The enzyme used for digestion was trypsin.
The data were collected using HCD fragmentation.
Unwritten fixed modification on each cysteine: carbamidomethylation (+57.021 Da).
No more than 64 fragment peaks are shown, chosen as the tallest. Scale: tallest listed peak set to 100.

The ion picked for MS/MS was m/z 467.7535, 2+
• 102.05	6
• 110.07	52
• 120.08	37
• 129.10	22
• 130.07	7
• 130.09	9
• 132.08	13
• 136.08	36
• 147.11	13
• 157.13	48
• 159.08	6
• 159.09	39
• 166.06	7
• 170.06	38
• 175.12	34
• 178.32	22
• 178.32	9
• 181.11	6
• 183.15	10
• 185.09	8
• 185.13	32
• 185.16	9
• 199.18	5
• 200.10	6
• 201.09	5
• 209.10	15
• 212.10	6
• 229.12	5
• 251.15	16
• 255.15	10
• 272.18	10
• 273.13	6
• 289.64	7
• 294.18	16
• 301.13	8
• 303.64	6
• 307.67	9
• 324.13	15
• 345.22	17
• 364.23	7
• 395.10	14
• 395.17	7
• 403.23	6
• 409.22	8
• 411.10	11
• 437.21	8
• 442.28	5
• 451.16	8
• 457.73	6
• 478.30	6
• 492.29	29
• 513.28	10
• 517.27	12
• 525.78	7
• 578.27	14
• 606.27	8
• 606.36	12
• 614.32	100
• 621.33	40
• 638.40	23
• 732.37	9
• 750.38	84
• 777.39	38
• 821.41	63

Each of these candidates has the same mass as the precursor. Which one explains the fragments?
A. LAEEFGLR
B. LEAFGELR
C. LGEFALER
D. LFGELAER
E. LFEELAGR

A; LAEEFGLR.

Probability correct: 0.99
Annotated peaks:
102.05,Imm-E
120.08,Imm-F
157.13,a2
175.12,y1
185.13,b2
345.22,y3
492.29,y4
621.33,y5
732.37,y6-H2O
750.38,y6
821.41,y7
Probably co-isolated: WLDAHYPNVER (3+), giving y3 403.23, y4 517.27, y5 614.32, y6 777.39